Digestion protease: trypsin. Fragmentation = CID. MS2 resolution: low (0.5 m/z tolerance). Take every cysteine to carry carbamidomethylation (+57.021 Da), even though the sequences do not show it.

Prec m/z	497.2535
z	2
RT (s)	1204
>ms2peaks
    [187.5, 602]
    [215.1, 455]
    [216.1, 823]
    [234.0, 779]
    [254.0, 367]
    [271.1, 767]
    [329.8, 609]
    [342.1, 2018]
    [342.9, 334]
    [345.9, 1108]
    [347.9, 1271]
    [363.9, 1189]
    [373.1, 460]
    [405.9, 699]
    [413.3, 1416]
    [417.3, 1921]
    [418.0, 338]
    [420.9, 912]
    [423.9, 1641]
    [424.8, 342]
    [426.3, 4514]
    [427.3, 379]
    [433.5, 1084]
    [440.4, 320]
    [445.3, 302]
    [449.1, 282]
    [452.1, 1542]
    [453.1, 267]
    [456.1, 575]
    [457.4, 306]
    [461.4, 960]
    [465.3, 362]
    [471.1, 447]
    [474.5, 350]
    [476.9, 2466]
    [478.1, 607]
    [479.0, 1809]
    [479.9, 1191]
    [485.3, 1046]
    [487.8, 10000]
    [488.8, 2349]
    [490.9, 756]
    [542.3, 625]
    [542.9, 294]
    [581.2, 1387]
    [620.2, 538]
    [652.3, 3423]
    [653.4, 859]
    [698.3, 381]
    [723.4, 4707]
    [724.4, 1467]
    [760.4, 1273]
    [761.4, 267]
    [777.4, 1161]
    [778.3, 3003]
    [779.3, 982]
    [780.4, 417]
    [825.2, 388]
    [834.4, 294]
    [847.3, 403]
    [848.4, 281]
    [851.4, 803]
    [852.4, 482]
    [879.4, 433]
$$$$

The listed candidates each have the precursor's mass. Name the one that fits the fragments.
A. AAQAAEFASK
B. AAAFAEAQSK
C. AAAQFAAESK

Best fit: A

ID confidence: 99%
What each peak is: {"y2-H2O": 216.1, "b3-NH3": 254.0, "b3": 271.1, "b4": 342.1, "b5": 413.3, "y8 2+": 426.3, "y4": 452.1, "y4 M+1": 453.1, "p-H2O 2+": 487.8, "b6": 542.3, "y5": 581.2, "y6": 652.3, "y6 M+1": 653.4, "y7": 723.4, "y7 M+1": 724.4, "b8": 760.4, "b8 M+1": 761.4, "y8-NH3": 834.4, "b9": 847.3, "b9 M+1": 848.4, "y8": 851.4, "y8 M+1": 852.4}